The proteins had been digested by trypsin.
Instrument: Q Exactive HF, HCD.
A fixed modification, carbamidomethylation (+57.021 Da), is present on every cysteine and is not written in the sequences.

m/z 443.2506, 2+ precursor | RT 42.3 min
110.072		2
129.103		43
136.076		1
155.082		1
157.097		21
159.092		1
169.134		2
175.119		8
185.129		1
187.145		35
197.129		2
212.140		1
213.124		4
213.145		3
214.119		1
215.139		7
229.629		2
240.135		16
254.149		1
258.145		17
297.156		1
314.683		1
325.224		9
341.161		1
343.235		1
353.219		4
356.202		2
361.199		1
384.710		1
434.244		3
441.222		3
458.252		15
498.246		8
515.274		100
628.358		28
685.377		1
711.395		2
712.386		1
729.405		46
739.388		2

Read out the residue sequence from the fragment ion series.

Taking the precursor at m/z 443.2506 with its charge of 2+, we get a neutral mass of 884.487 Da.

In the y series, reading runs from the C-terminus and begins at water plus a proton (19.018):
y1 175.119: +156.101 = R
y2 361.199: +186.080 = W
y3 458.252: +97.053 = P
y4 515.274: +57.022 = G
y5 628.358: +113.084 = L/I
y6 729.405: +101.047 = T
From: last y ion; to: whole peptide (MH+); difference: 156.09 = a gap, perhaps R, or G + V

From the N-terminus, the b series, with one proton (1.007) as its origin:
b? 157.097: +156.090 = a gap, perhaps R, or G + V
b? 258.145: +101.048 = T

Reading, N- to C-terminus: (156.090 Da)TLGPWR (unresolved stretches are given as masses). I and L are not distinguished.

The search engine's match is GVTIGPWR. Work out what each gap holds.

The gap of 156.090 is GV, calculated 156.090.
Peptide mass: 884.487 Da (calculated).

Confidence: 99%
Peaks accounted for:
a2: 129.103
int(GP): 155.082
b2: 157.097
imm(W): 159.092
y1: 175.119
int(TI-CO): 187.145
int(TI-H2O): 197.129
int(TI): 215.139
b3-H2O: 240.135
b3: 258.145
y5++: 314.683
int(GPW): 341.161
b4-H2O: 353.219
y6-H2O++: 356.202
y2: 361.199
p-H2O++: 434.244
y3-NH3: 441.222
y3: 458.252
y4-NH3: 498.246
y4: 515.274
y5: 628.358
y6-NH3: 712.386
y6: 729.405